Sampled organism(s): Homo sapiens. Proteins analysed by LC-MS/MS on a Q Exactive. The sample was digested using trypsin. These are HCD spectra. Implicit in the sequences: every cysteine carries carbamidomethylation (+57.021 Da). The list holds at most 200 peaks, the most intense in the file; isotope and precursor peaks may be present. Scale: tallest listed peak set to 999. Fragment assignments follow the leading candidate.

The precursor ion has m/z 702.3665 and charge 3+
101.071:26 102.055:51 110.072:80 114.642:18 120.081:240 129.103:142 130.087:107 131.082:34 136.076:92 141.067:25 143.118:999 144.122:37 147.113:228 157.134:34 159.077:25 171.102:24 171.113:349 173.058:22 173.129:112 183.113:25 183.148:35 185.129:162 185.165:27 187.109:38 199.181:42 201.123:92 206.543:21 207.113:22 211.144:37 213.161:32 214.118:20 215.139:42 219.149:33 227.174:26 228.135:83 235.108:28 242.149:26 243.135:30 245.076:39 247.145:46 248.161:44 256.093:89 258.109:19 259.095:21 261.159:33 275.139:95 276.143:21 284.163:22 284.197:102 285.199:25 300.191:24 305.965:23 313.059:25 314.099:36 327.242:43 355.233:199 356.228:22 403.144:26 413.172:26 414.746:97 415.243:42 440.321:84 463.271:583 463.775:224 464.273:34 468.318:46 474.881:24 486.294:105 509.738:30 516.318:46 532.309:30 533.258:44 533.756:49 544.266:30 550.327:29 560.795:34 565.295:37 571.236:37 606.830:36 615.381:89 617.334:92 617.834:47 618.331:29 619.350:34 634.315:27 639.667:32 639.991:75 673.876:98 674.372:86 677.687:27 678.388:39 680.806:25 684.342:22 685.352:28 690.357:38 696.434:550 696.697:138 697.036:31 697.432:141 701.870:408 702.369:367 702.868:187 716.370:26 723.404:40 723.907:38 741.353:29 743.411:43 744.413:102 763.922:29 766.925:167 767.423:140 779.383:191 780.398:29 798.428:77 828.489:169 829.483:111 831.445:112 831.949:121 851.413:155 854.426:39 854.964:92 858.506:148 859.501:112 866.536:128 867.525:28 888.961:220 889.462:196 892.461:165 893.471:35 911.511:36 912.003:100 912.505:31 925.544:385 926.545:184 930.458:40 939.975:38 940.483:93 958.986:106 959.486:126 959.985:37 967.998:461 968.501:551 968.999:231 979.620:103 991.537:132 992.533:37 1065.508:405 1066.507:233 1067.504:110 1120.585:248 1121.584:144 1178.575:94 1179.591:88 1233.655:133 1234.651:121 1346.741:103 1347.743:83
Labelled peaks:
- 102.055: immonium E
- 129.103: y1-H2O
- 130.087: y1-NH3
- 131.082: y2 2+
- 143.118: a2
- 144.122: a2 isotope
- 147.113: y1
- 171.113: b2
- 228.135: b3
- 261.159: y2
- 300.191: int(SVL)
- 403.144: int(GTDE)
- 560.795: y9 2+
- 617.334: y10 2+
- 617.834: y10 2+ isotope
- 618.331: y10 2+ 2nd isotope
- 619.350: y5
- 673.876: y11 2+
- 674.372: y11 2+ isotope
- 696.697: precursor-NH3 3+
- 697.036: precursor-NH3 3+ isotope
- 702.369: precursor 3+
- 723.404: y12 2+
- 723.907: y12 2+ isotope
- 741.353: b8-H2O
- 766.925: y13 2+
- 767.423: y13 2+ isotope
- 779.383: y6
- 831.445: y14 2+
- 831.949: y14 2+ isotope
- 854.426: b9-H2O
- 888.961: y15 2+
- 889.462: y15 2+ isotope
- 892.461: y7
- 893.471: y7 isotope
- 958.986: y17-H2O 2+
- 959.486: y17-H2O 2+ isotope
- 959.985: y17-H2O 2+ 2nd isotope
- 967.998: y17 2+
- 968.501: y17 2+ isotope
- 968.999: y17 2+ 2nd isotope
- 991.537: y8
- 992.533: y8 isotope
- 1120.585: y9
- 1121.584: y9 isotope
- 1233.655: y10
- 1234.651: y10 isotope
- 1346.741: y11
- 1347.743: y11 isotope
Peptide: GLGTDESVLIEVLCTRTNK (0.99)
Chemical formula: C88H153N25O32S | Intensity explained: 45% | Bonds covered: 15 of 18 | Protein: Annexin A13 (ANXA13, P27216) | Taxon: Homo sapiens | Precursor neutral mass: 2104.078 Da | Order not fixed by the main ion series: G1-L2, T15-T17